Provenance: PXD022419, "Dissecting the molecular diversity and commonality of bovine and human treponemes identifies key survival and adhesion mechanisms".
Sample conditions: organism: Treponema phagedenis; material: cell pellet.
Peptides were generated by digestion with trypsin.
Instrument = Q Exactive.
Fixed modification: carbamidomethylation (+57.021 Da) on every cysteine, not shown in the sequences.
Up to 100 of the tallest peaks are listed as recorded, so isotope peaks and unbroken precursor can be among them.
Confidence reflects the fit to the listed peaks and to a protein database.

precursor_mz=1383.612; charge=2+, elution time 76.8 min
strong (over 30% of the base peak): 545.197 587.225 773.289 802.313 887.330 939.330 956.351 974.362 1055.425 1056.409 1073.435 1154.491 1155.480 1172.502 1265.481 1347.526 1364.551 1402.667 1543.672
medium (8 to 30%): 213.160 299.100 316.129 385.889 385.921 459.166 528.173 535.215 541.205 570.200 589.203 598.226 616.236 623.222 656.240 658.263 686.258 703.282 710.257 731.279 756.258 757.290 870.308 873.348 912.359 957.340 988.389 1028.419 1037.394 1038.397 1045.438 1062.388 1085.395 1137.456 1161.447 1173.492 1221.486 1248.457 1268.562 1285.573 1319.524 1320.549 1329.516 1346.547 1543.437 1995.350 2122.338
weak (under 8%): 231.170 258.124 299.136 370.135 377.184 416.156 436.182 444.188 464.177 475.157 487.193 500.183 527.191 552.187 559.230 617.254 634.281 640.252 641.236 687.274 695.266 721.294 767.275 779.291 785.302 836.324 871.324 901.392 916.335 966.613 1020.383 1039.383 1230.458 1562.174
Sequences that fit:
1. WENDWAADNYVPSNCGAADNSVVIV [highly likely, 90%]
Calculated monoisotopic mass: 2765.2028 Da
Cleavages seen: 9 of 24
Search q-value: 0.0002
Source protein: Glycoside hydrolase (FUT82_05255, A0A0B7GQ98)
Neutral mass: 2765.209 Da
Order not fixed by the main ion series: W1-E2, N3-D4, N9-Y10, P12-V23, I24-V25
Fragment ions: 231.170 y2; 1402.667 y14; 316.129 b2; 545.197 b4; 731.279 b5; 802.313 b6; 873.348 b7; 988.389 b8; 1265.481 b10; 1364.551 b11; 213.160 y2-H2O; 527.191 b4-H2O; 528.173 b4-NH3; 1085.395 b9-NH3; 1248.457 b10-NH3; 1346.547 b11-H2O; 1347.526 b11-NH3; 703.282 a5; 299.136 int PSN; 377.184 int NYV; 416.156 int NDW; 444.188 int DWAA; 459.166 int PSNC; 464.177 int ADNY; 487.193 int NDWA; 587.225 int PSNCGA